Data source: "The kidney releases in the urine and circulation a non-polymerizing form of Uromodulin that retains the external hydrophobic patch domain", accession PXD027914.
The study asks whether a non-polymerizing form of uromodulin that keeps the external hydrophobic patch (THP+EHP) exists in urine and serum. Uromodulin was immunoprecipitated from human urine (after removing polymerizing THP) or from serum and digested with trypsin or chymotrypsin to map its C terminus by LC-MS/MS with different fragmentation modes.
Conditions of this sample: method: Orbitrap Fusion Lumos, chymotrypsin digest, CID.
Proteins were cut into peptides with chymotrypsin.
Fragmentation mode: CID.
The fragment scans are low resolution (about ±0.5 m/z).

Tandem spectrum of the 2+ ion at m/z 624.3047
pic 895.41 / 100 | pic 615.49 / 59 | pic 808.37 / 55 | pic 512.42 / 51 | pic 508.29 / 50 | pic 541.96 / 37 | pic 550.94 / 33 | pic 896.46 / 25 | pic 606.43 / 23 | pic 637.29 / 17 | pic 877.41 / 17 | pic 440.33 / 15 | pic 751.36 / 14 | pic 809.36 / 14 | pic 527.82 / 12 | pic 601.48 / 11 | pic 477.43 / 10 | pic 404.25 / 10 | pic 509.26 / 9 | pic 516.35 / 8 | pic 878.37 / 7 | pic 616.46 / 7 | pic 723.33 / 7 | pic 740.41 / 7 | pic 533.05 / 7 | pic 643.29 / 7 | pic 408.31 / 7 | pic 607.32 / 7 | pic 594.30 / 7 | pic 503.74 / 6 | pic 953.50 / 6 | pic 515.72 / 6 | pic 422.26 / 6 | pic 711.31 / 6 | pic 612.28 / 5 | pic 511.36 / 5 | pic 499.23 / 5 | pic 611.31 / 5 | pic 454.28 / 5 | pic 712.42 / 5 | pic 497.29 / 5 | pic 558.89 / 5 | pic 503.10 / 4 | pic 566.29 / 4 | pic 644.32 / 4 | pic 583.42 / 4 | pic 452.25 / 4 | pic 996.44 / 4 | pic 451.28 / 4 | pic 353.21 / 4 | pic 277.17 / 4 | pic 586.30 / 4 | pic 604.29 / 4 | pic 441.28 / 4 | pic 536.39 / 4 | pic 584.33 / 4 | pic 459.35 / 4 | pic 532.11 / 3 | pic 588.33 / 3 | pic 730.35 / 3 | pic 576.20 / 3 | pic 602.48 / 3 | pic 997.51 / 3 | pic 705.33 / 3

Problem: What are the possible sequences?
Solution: {"[-17.0265]-QIKSGNEGREF": "near certain"}

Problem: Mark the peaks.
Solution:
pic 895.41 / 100 y(8) | pic 615.49 / 59 prec-H2O^2 | pic 808.37 / 55 y(7) | pic 512.42 / 51 y(9)^2 | pic 508.29 / 50 y(4) | pic 541.96 / 37 b(10)^2 | pic 550.94 / 33 unknown | pic 896.46 / 25 y(8)+i | pic 606.43 / 23 unknown | pic 637.29 / 17 y(5) | pic 877.41 / 17 y(8)-H2O | pic 440.33 / 15 b(4) | pic 751.36 / 14 y(6) | pic 809.36 / 14 y(7)+i | pic 527.82 / 12 unknown | pic 601.48 / 11 unknown | pic 477.43 / 10 b(9)^2 | pic 404.25 / 10 unknown | pic 509.26 / 9 y(4)+i | pic 516.35 / 8 unknown | pic 878.37 / 7 unknown | pic 616.46 / 7 unknown | pic 723.33 / 7 b(7)-NH3 | pic 740.41 / 7 b(7) | pic 533.05 / 7 unknown | pic 643.29 / 7 unknown | pic 408.31 / 7 unknown | pic 607.32 / 7 unknown | pic 594.30 / 7 b(6)-NH3 | pic 503.74 / 6 unknown | pic 953.50 / 6 b(9) | pic 515.72 / 6 unknown | pic 422.26 / 6 b(4)-H2O | pic 711.31 / 6 unknown | pic 612.28 / 5 unknown | pic 511.36 / 5 unknown | pic 499.23 / 5 unknown | pic 611.31 / 5 b(6) | pic 454.28 / 5 unknown | pic 712.42 / 5 unknown | pic 497.29 / 5 b(5) | pic 558.89 / 5 unknown | pic 503.10 / 4 unknown | pic 566.29 / 4 unknown | pic 644.32 / 4 unknown | pic 583.42 / 4 unknown | pic 452.25 / 4 unknown | pic 996.44 / 4 unknown | pic 451.28 / 4 y(3) | pic 353.21 / 4 b(3) | pic 277.17 / 4 y(2)-H2O | pic 586.30 / 4 unknown | pic 604.29 / 4 unknown | pic 441.28 / 4 b(4)+i | pic 536.39 / 4 unknown | pic 584.33 / 4 unknown | pic 459.35 / 4 unknown | pic 532.11 / 3 unknown | pic 588.33 / 3 unknown | pic 730.35 / 3 unknown | pic 576.20 / 3 unknown | pic 602.48 / 3 unknown | pic 997.51 / 3 unknown | pic 705.33 / 3 unknown

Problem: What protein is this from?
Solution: Fibulin-5 (FBLN5, Q9UBX5), residues 382 to 392.

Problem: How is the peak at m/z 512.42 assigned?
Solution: You are looking at y(9)^2 at m/z 512.42, which corresponds to the last 9 residues (KSGNEGREF), charge 2+.

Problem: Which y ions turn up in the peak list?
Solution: y3, y4, y5, y6, y7, y8 and y9.

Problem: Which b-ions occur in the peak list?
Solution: b3, b4, b5, b6, b7, b9 and b10.